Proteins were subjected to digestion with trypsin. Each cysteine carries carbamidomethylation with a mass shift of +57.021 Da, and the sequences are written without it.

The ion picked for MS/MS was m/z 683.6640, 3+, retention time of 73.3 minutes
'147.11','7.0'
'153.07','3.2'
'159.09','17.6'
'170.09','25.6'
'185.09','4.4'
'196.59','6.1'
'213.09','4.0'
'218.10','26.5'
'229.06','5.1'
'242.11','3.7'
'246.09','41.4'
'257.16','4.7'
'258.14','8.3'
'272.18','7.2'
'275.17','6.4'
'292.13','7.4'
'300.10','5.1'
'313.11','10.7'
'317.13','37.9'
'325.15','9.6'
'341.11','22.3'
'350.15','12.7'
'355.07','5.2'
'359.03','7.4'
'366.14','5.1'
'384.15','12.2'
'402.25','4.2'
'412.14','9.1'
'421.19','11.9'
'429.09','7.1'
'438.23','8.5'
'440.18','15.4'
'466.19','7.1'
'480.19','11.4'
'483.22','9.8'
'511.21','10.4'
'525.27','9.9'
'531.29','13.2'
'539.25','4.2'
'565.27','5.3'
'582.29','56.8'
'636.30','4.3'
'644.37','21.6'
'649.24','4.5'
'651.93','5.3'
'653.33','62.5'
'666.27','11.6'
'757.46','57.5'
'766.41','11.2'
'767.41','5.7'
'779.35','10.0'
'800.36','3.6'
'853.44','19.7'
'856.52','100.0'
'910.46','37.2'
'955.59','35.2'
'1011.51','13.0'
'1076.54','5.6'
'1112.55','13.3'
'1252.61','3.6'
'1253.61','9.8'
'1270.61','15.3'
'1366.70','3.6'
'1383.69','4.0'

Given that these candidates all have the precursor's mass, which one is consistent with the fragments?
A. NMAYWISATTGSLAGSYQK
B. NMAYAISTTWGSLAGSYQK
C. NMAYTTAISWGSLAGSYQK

Answer: A (NMAYWISATTGSLAGSYQK).

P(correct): 99%
Matched peaks:
147.11: y1
275.17: y2
438.23: y3
525.27: y4
582.29: y5
653.33: y6
766.41: y7
853.44: y8
910.46: y9
1011.51: y10
1112.55: y11
246.09: b2
317.13: b3
480.19: b4
666.27: b5
779.35: b6
257.16: y2-H2O
258.14: y2-NH3
565.27: y5-NH3
636.30: y6-NH3
1252.61: y13-H2O
1253.61: y13-NH3
229.06: b2-NH3
300.10: b3-NH3
649.24: b5-NH3
218.10: a2
292.13: int YQ
350.15: int YW
421.19: int AYW
159.09: immonium W